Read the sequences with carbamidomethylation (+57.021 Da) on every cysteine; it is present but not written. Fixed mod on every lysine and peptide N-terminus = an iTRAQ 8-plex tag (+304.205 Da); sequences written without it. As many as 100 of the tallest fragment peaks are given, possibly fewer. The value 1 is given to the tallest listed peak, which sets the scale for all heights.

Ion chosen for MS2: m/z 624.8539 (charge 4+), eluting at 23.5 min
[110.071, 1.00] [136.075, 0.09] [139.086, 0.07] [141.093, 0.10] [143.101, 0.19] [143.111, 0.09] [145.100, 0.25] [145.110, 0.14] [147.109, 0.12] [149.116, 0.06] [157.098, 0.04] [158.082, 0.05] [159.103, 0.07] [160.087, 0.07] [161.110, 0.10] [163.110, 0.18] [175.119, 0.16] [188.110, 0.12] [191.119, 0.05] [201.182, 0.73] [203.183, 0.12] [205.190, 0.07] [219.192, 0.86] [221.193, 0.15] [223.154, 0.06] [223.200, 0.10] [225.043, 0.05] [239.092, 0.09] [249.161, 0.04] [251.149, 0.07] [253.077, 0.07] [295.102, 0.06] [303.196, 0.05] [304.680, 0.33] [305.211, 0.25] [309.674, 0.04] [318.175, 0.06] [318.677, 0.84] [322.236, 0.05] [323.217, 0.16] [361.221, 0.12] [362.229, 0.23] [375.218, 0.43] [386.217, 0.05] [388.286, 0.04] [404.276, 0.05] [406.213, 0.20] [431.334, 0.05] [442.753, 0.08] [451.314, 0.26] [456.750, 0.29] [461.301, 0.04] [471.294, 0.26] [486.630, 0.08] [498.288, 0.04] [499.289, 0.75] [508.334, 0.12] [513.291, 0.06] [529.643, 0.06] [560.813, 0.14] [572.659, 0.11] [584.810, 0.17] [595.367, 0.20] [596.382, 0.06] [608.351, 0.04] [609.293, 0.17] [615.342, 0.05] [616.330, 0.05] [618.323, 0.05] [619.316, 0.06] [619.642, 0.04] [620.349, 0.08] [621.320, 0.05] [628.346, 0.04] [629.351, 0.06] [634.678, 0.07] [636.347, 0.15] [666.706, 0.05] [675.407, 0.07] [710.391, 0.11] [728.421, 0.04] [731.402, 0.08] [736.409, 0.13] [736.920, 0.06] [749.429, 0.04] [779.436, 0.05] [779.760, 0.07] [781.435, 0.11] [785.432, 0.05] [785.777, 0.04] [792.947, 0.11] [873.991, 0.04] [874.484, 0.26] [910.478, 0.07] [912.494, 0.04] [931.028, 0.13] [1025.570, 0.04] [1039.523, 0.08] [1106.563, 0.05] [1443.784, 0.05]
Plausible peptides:
1. GHHLYIKEEADSGK [99%]
PTMs: only the fixed ones
Formula: C90[13C]21H178N29[15N]3O32
Theoretical neutral mass: 2495.3900 Da
Precursor error: -1.4 ppm
Matched intensity: 49%
Bonds covered: 13 of 13
Protein match: Transmembrane emp24 domain-containing protein (C7M84_005609, A0A3R7M9P9)
Order not shown by the fragments: none
Fragment matches: y1 451.314, y2 508.334, y3 595.367, y4 710.391, y5 781.435, y6 910.478, y7 1039.523, y8^2 736.409, y9^2 792.947, y10^2 874.484, y11^2 931.028, y12^3 666.706, b1 362.229, b2 499.289, b3 636.347, b3^2 318.677, b4 749.429, b4^2 375.218, b5 912.494, b5^2 456.750, b6 1025.570, b6^2 513.291, b7^3 486.630, b8^3 529.643, b9^3 572.659, b11^3 634.678, b3-H2O^2 309.674, a2 471.294, a3 608.351, precursor-H2O^4 620.349, internal HL-CO 223.154, internal HL 251.149, Imm-H 110.071, Imm-Y 136.075, cleaved tag 305.211

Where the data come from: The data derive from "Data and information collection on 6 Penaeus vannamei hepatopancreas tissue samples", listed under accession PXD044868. The sample material stems from Penaeus vannamei. Experimental condition: material: hepatopancreas; treatment: white spot syndrome virus infection; time: 12 h post infection. Proteins were cut into peptides with trypsin. Instrument used: Q Exactive HF.